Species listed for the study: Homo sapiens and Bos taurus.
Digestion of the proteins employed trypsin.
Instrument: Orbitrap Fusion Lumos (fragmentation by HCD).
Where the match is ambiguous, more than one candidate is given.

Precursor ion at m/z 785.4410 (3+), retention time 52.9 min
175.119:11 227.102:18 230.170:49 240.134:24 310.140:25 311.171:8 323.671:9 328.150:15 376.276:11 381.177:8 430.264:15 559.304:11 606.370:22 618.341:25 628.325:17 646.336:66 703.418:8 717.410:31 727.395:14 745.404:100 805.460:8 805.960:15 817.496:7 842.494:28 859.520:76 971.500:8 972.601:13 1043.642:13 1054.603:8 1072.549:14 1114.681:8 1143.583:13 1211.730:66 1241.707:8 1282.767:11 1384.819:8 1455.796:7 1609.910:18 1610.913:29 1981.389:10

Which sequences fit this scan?
[TMT6plex]-NTNSVPETAPAAIPETK[TMT6plex]R, 99%

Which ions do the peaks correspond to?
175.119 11 y1
227.102 18 internal-PE
230.170 49 whole tag
240.134 24 internal-APA
310.140 25 internal-PET-H2O
311.171 8 internal-APAA
323.671 9 unknown
328.150 15 internal-PET
376.276 11 unknown
381.177 8 unknown
430.264 15 y5++
559.304 11 b3
606.370 22 y9++
618.341 25 a4
628.325 17 b4-H2O
646.336 66 b4
703.418 8 unknown
717.410 31 a5
727.395 14 b5-H2O
745.404 100 b5
805.460 8 y13++
805.960 15 y13++ isotope
817.496 7 unknown
842.494 28 y5-NH3
859.520 76 y5
971.500 8 b7
972.601 13 y6
1043.642 13 y7
1054.603 8 unknown
1072.549 14 b8
1114.681 8 y8
1143.583 13 b9
1211.730 66 y9
1241.707 8 unknown
1282.767 11 y10
1384.819 8 unknown
1455.796 7 unknown
1609.910 18 y13
1610.913 29 y13 isotope
1981.389 10 unknown